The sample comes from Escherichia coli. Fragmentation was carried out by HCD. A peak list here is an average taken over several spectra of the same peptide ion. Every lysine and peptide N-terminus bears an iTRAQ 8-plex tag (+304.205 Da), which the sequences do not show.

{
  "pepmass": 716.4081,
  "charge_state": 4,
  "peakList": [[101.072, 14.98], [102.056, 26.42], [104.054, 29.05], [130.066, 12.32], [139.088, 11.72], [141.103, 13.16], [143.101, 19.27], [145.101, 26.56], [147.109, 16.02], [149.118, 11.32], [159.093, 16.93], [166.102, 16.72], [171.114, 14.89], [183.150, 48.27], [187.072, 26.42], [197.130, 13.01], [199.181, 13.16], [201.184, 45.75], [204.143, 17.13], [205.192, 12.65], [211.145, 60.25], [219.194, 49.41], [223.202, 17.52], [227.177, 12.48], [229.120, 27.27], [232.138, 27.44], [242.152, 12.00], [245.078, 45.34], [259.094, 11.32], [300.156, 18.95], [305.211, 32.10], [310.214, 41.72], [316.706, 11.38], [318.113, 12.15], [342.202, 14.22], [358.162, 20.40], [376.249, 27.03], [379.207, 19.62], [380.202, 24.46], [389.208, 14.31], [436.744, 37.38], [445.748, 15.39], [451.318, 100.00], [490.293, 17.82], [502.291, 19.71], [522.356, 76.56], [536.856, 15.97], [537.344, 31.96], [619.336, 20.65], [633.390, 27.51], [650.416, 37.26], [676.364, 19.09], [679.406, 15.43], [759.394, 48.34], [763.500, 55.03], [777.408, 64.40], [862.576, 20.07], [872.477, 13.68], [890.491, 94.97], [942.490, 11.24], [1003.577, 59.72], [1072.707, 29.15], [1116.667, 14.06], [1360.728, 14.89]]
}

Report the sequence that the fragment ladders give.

In neutral form, the 4+ precursor at m/z 716.4081 has a mass of 2861.603 Da.

Starting from water plus a proton (19.018), the y series reads from the C-terminus:
y1 451.318: +432.300 = K(+304.21)
y2 522.356: +71.038 = A
y3 650.416: +128.060 = Q
y4 763.500: +113.084 = L/I
y5 862.576: +99.076 = V
y7 1072.707: +210.131 = a gap that may be L/I + P (this step gives no order)
What remains between the final y ion and the whole peptide (MH+)? 1789.90 = unidentified residues

Reading from the N-terminal end, the b series starts at a proton (1.007):
b1 376.249: +375.242 = A with the terminal +304.21
b2 490.293: +114.044 = N
b3 619.336: +129.043 = E
b4 676.364: +57.028 = G
b5 777.408: +101.044 = T
b6 890.491: +113.083 = L/I
b7 1003.577: +113.086 = L/I
b8 1116.667: +113.090 = L/I
b10 1360.728: +244.061 = a gap that may be D + E (this step gives no order)

Between the cleavages of b 1360.728 and y 1072.707, by the precursor mass: 430.18 = unidentified residues

These singly charged ions give only part of the sequence: ANEGTLLL<gap 244.061><gap 430.18><gap 210.131>VLQAK. I and L are not distinguished.

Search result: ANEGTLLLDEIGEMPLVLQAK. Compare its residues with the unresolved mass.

244.061 = DE (calculated 244.070)
430.18 = IGEM (calculated 430.189)
210.131 = PL (calculated 210.137)
The peptide's calculated mass is 2861.603 Da.

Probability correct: 0.99
Peak labels: 451.32: y1, 890.49: b6, 522.36: y2, 777.41: b5, 211.15: internal PL, 1003.58: b7, 763.50: y4, 759.39: b5-H2O, 183.15: internal PL-CO, 245.08: internal DE, 310.21: internal PLV, 650.42: y3, 305.21: cleaved tag, 1072.71: y7, 104.05: imm(M), 633.39: y3-NH3, 229.12: internal LD, 376.25: b1, 102.06: imm(E), 187.07: internal EG, 619.34: b3, 358.16: internal LDE, 862.58: y5, 676.36: b4, 300.16: internal EIG, 490.29: b2, 536.86: y7 2+, 101.07: imm(Q), 171.11: internal IG, 1360.73: b10, 342.20: internal LLD, 1116.67: b8, 872.48: b6-H2O, 199.18: internal LL-CO, 227.18: internal LL, 318.11: internal GEM, 242.15: internal LQ